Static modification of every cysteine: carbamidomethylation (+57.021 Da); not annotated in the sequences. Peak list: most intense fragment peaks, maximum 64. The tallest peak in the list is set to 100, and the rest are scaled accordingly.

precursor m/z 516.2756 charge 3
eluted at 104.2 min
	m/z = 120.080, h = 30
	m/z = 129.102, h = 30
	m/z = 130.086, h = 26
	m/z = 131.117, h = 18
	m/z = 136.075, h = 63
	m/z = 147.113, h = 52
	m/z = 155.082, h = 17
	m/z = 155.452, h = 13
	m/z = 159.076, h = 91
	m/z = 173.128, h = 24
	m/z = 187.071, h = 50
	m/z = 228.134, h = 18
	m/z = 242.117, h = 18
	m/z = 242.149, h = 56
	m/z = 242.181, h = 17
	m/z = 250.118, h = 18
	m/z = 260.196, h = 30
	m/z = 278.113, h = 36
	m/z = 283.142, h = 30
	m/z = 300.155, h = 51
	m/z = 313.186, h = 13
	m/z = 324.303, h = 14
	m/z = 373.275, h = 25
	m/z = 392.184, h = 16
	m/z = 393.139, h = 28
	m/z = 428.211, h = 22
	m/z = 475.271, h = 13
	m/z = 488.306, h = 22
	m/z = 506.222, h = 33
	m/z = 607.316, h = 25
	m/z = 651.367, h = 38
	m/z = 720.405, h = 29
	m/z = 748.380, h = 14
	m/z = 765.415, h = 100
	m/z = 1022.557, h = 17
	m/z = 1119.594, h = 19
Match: DAIQPGSINYDLLK
Assignment confidence: near certain, 99%
Modifications: none
Chemical formula: C69H111N17O23
Precursor mass error: +0.7 ppm
Backbone bonds with an ion: 10 of 13
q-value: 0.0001
Taxon: Homo sapiens
Measured neutral mass: 1545.805 Da
Order not shown by the fragments: D1-A2, G6-I8
Interpreted peaks:
y1-H2O+ 129.102
y1-NH3+ 130.086
Imm-Y 136.075
y1+ 147.113
int. PG 155.082
a2+ 159.076
b2+ 187.071
int. IN 228.134
int. IQ 242.149
int. NY-CO 250.118
y2+ 260.196
int. NY 278.113
b3+ 300.155
int. AIQ 313.186
y3+ 373.275
int. NYD 393.139
b4+ 428.211
y4+ 488.306
int. INYD 506.222
y5+ 651.367
y6-NH3+ 748.380
y6+ 765.415
y9+ 1022.557
y10+ 1119.594

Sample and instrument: The sample is from Homo sapiens. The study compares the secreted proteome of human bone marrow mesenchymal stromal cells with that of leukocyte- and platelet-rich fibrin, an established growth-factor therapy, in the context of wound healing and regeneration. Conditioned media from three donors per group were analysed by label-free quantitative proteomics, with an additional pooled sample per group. Sample details: material: L-PRF conditioned medium; extract: conditioned medium, 3 kDa ultrafiltration. Proteolysis was carried out with trypsin. Peptides were fragmented with HCD and the spectra were recorded on LTQ Orbitrap Elite.